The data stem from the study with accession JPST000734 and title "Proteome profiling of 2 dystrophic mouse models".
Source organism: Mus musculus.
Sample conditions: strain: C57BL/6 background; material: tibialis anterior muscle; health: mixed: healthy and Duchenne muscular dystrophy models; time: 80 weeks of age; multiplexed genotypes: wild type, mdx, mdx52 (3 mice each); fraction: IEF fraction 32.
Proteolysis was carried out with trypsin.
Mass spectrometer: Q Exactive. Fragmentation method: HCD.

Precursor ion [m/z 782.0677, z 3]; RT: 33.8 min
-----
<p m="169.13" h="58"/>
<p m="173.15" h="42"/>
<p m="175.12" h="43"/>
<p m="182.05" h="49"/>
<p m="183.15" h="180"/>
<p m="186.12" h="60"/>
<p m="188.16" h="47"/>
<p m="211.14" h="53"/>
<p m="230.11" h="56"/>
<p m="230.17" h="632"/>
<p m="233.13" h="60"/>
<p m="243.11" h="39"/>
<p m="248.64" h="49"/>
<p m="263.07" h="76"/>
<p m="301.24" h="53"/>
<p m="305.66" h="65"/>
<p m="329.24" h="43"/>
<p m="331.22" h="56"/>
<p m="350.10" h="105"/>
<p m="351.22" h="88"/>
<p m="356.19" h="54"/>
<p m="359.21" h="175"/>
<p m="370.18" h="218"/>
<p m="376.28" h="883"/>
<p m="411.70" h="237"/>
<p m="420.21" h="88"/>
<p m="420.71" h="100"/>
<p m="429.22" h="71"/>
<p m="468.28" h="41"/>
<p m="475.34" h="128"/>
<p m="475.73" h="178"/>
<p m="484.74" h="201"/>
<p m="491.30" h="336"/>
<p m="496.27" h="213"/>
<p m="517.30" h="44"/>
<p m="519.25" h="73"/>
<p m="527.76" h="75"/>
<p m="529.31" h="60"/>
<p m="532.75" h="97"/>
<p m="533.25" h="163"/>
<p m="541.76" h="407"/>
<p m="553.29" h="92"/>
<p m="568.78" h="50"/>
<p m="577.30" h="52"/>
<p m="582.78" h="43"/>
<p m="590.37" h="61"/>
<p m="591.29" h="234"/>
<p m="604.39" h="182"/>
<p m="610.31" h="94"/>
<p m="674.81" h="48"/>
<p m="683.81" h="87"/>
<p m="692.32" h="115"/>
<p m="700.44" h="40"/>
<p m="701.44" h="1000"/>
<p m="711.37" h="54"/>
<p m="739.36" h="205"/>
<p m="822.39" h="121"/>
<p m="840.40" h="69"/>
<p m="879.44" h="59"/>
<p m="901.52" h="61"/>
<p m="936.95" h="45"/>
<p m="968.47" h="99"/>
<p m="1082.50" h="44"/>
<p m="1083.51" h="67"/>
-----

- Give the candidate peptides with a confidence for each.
  [TMT6plex]-EHGGETQNVSDM[Oxidation]IPLDK[TMT6plex]
Assignment confidence: very strong

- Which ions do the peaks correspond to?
  376.28 -> y1 | 491.30 -> y2 | 604.39 -> y3 | 701.44 -> y4 | 351.22 -> y4++ | 359.21 -> b1 | 496.27 -> b2 | 248.64 -> b2++ | 553.29 -> b3 | 610.31 -> b4 | 305.66 -> b4++ | 739.36 -> b5 | 370.18 -> b5++ | 840.40 -> b6 | 420.71 -> b6++ | 968.47 -> b7 | 484.74 -> b7++ | 1082.50 -> b8 | 541.76 -> b8++ | 591.29 -> b9++ | 692.32 -> b11++ | 411.70 -> b6-H2O++ | 475.73 -> b7-H2O++ | 532.75 -> b8-H2O++ | 533.25 -> b8-NH3++ | 582.78 -> b9-NH3++ | 683.81 -> b11-NH3++ | 331.22 -> a1 | 468.28 -> a2 | 711.37 -> a5 | 183.15 -> internal IP-CO | 211.14 -> internal IP | 230.11 -> internal TQ | 243.11 -> internal QN | 263.07 -> internal DM[Oxidation] | 350.10 -> internal SDM[Oxidation] | 230.17 -> cleaved tag

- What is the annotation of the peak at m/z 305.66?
  The signal at m/z 305.66 corresponds to b4++, namely the first 4 residues (EHGG), charge 2+.

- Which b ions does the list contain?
  b1, b2, b3, b4, b5, b6, b7, b8, b9 and b11.